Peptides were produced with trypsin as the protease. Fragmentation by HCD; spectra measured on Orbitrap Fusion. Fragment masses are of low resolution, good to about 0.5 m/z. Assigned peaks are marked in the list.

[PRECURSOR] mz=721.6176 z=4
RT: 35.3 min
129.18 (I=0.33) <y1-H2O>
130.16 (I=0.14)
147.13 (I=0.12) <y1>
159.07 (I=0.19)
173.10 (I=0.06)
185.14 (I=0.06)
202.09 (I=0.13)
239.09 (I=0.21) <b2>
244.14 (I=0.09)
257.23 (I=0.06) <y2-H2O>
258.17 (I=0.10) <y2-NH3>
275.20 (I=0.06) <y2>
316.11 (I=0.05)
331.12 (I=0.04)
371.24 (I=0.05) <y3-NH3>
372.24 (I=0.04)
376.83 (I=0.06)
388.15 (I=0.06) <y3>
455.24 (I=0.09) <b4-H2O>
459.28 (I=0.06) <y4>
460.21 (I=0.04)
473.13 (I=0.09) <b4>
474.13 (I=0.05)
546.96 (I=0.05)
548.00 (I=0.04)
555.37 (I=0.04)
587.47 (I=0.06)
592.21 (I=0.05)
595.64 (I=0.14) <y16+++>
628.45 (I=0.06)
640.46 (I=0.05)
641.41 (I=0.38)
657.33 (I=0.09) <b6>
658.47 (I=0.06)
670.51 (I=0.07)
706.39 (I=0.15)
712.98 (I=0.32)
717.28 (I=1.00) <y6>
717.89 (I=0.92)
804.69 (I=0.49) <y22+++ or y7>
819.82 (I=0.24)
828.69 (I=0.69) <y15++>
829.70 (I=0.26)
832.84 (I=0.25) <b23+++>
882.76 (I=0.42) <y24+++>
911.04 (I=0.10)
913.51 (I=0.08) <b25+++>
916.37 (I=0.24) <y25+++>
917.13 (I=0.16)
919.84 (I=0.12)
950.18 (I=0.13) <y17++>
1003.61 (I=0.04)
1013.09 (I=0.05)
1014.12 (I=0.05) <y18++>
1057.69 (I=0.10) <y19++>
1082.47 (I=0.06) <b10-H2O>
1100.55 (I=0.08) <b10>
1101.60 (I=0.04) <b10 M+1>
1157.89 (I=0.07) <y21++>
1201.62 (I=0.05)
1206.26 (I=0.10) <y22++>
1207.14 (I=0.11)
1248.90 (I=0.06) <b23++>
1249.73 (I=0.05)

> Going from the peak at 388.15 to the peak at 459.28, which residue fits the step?
A gap of 71.13 fits alanine (A), residue mass 71.04.

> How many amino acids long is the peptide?
26 residues long.

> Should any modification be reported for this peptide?
No modifications to list.

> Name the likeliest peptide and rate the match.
{"HTSFPSLSQDKPSPERTLASEEALQK": "very high, 99%"}